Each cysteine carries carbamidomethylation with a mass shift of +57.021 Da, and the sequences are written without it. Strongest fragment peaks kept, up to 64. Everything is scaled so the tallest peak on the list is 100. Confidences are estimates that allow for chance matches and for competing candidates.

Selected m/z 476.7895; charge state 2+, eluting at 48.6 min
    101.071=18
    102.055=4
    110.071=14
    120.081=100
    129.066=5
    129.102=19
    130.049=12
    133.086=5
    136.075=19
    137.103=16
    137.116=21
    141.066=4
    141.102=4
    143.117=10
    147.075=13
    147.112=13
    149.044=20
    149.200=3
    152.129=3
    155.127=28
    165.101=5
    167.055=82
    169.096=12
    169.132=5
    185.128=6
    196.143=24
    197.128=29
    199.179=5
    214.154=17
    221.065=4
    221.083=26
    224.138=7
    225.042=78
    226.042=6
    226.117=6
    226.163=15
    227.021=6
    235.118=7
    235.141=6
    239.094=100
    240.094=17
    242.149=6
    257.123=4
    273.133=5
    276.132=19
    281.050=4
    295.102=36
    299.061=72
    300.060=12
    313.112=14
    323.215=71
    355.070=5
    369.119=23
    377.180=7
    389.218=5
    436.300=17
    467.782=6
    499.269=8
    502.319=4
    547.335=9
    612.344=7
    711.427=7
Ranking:
- QLFQLPAK(+8) (prob. 99%)
Modified residues: a heavy SILAC label on K8
Chemical formula: C39[13C]6H73N9[15N]2O11
Mass error: +1.2 ppm
Intensity explained: 30%
Bonds covered: 6 of 7
Observed mass: 951.564 Da
Peak labels: 120.081 = immonium F | 323.215 = y3 | 155.127 = y1 | 137.116 = y1-H2O | 101.071 = a1 | 436.300 = y4 | 214.154 = a2 | 226.163 = y2 | 547.335 = y5-NH3 | 499.269 = b4-H2O | 711.427 = y6 | 612.344 = b5-H2O | 224.138 = b2-H2O | 242.149 = b2 | 467.782 = p-H2O++ | 389.218 = b3

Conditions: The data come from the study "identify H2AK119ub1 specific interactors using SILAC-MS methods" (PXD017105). This sample is of Homo sapiens origin. Recorded for this sample: strain: HEK293T; material: nuclear extract pull-down; extract: mononucleosome pull-down, in-gel digest; bait: H2AK119ub1 mononucleosome and unmodified H2A mononucleosome mixed. Digestion of the proteins employed trypsin. Instrument: Q Exactive; fragmentation: HCD.